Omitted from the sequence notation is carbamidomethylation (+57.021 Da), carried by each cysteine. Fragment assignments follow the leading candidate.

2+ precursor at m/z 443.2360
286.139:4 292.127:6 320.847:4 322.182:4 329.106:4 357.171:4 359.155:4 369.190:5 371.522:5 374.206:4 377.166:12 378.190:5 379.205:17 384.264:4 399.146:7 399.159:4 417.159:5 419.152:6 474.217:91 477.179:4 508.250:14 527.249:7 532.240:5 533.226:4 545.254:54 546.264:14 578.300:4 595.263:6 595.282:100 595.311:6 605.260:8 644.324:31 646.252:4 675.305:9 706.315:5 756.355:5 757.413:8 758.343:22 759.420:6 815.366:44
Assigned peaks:
- 377.17: y3
- 474.22: y4
- 545.25: y5
- 644.32: y6
- 757.41: y7
- 379.21: y7(2+)
- 359.16: y3-H2O
- 527.25: y5-H2O
- 399.15: int. APDD
Assignment: AGLVAPDDK, probability 99%
Formula: C38H64N10O14; Theoretical neutral mass: 884.4603 Da; Intensity explained: 41%; Protein: 3-isopropylmalate dehydratase large subunit (leuC, B8GY66); Protein's organism: Caulobacter vibrioides; Order not fixed by the main ion series: A1-G2, D7-K9

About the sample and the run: Material from Caulobacter vibrioides NA1000 was analysed. Sample details: strain: NA1000; medium: PYE. The digesting enzyme was trypsin. Data acquired on timsTOF Pro.